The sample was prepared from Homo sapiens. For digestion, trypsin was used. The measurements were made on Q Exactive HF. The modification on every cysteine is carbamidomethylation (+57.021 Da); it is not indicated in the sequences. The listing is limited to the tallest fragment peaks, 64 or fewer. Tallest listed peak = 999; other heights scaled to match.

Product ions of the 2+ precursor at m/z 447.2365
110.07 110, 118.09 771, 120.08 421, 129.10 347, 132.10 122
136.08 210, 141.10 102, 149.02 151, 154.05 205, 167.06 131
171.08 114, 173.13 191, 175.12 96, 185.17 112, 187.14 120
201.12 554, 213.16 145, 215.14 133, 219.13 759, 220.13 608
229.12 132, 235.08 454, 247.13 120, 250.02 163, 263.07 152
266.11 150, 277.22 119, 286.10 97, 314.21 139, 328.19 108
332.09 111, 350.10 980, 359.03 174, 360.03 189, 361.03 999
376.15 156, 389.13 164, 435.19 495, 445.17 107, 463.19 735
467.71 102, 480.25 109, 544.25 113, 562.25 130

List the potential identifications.
SM(+15.99)DIVLTV, very strong

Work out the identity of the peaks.
- 350.10: b3+
- 118.09: y1+
- 219.13: y2+
- 463.19: b4+
- 201.12: y2-H2O+
- 435.19: a4+
- 235.08: b2+
- 376.15: int M(+15.99)DI
- 263.07: int M(+15.99)D
- 213.16: int IV
- 314.21: y3-H2O+
- 215.14: int LT
- 229.12: int DI
- 562.25: b5+
- 187.14: int LT-CO
- 171.08: b2-CH4SO+
- 544.25: b5-H2O+
- 185.17: int IV-CO
- 332.09: b3-H2O+
- 328.19: int DIV
- 445.17: b4-H2O+
- 286.10: b3-CH4SO+

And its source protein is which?
Mucin-5B (MUC5B, Q9HC84), residues 5142 to 5149.